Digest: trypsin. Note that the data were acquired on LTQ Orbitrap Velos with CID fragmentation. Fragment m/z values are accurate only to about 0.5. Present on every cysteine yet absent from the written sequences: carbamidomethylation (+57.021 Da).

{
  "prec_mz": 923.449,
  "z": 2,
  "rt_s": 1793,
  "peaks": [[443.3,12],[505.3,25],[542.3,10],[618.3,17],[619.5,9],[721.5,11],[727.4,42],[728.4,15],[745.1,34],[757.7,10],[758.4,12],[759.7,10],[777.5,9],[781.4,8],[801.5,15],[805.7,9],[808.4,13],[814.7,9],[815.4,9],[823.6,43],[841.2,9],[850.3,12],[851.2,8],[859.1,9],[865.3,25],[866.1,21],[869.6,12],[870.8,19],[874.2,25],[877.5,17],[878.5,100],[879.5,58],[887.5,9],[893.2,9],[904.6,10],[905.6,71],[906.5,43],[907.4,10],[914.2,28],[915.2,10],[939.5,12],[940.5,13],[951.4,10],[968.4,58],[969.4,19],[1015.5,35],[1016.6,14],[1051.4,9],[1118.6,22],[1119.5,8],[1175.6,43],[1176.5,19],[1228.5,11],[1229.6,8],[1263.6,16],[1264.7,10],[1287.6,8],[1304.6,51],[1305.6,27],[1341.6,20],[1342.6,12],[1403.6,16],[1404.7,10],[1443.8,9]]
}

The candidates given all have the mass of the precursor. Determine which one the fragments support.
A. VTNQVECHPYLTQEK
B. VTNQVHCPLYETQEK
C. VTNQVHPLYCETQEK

Which one? A, VTNQVECHPYLTQEK. Ion types: b and y; matched: 17 for A, 10 for B and 10 for C.

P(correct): 99%
Labelled peaks: y7 at 878.5; y7 M+1 at 879.5; b8 at 968.4; y10 at 1304.6; y9 at 1175.6; y13++ at 823.6; y8 at 1015.5; y10 M+1 at 1305.6; y14++ at 874.2; y4 at 505.3; b11 at 1341.6; b8 M+1 at 969.4; y9 M+1 at 1176.5; y5 at 618.3; y11 at 1403.6; y8 M+1 at 1016.6; a8 at 940.5; b11 M+1 at 1342.6; b4 at 443.3; b10 at 1228.5; y11 M+1 at 1404.7; b5 at 542.3; b8-NH3 at 951.4; y5 M+1 at 619.5; b10 M+1 at 1229.6; y6 at 781.4